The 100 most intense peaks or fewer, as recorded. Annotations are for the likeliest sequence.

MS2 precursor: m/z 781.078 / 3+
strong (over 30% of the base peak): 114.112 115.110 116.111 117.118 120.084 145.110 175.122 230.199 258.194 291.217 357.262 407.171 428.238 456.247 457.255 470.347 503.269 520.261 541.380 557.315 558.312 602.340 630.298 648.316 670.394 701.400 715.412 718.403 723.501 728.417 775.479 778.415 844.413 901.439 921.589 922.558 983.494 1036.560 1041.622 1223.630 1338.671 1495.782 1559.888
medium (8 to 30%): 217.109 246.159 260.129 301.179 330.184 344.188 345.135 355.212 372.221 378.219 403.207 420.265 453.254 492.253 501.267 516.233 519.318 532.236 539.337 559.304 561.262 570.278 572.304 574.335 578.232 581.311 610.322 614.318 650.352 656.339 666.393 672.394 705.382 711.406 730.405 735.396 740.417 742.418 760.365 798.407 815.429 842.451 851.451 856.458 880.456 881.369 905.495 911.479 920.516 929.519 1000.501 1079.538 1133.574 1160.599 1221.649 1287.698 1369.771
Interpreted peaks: y1 +R 175.122; y6 775.479; y7 +F 922.558; y10 +GED 1223.630; y11 +D 1338.671; b1 +[iTRAQ4plex]-L 258.194; b2 +V 357.262; b3 +L 470.347; b4 +A 541.380; a1 230.199; cleaved tag 145.110; reporter ion 114.112; reporter ion 115.110; reporter ion 116.111; reporter ion 117.118
Proposed peptides:
  [iTRAQ4plex]-LVLANSNFDGEDFGGTLK[iTRAQ4plex]R | 99%
Modified residues: an iTRAQ 4-plex tag on the N-terminus and an iTRAQ 4-plex tag on K18 | Theoretical neutral mass: 2340.2317 Da | Matched intensity: 24% | Bond coverage: 9 of 18 | Organism: Acidithiobacillus ferrooxidans | Precursor neutral mass: 2340.212 Da

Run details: Sample: Acidithiobacillus ferrooxidans ATCC 53993. Conditions of this sample: strain: ATCC 53993; material: cells; itraq mix: control (114), adapted to 100 mM CdSO4 (115), 60 min shock in 75 mM CdSO4 (116). The protein sample was treated with trypsin for digestion. Instrument used: TripleTOF 5600.